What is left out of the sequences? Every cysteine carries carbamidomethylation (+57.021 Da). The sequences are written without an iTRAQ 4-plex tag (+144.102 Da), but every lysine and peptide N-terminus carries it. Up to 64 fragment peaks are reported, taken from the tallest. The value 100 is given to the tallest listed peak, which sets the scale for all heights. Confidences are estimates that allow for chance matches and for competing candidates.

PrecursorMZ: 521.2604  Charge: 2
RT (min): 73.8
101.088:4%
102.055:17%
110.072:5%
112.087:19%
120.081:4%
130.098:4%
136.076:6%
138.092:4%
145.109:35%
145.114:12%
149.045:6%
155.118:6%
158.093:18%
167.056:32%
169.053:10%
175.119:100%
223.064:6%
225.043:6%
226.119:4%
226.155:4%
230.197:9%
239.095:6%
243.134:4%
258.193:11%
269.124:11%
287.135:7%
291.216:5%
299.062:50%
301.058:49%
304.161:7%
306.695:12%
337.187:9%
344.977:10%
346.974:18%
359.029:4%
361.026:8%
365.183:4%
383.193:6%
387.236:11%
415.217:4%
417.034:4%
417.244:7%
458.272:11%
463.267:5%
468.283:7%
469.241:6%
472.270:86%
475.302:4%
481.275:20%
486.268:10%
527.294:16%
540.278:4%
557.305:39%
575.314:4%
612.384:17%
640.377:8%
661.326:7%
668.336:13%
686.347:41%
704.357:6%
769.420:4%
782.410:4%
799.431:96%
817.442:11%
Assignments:
102.055 E immonium
112.087 R-NH3 immonium
145.109 whole tag
158.093 y1-NH3
175.119 y1
230.197 a1
258.193 b1
287.135 y2-NH3
304.161 y2
387.236 b2
417.244 y3
458.272 b3
472.270 p-H3PO4^2
486.268 y4-H3PO4
527.294 b4-H3PO4
557.305 y5-H3PO4
640.377 b5-H3PO4
686.347 y6-H3PO4
769.420 b6-H3PO4
Hits: {"LEAS(+79.97)IER": "secure, 99%"}
Precursor mass error: +3.6 ppm
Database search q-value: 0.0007
Source protein: Guanine nucleotide-binding protein G(I)/G(S)/G(O) subunit gamma-12 (Gng12, Q9DAS9)
Position in protein: 23-29
Observed mass: 1040.506 Da

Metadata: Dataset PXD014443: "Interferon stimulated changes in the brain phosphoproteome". The sample is from Mus musculus. Experimental condition: material: primary astrocytes; extract: singly phosphorylated peptides; fraction: 2. The peptides result from digestion with trypsin. Instrument = Q Exactive.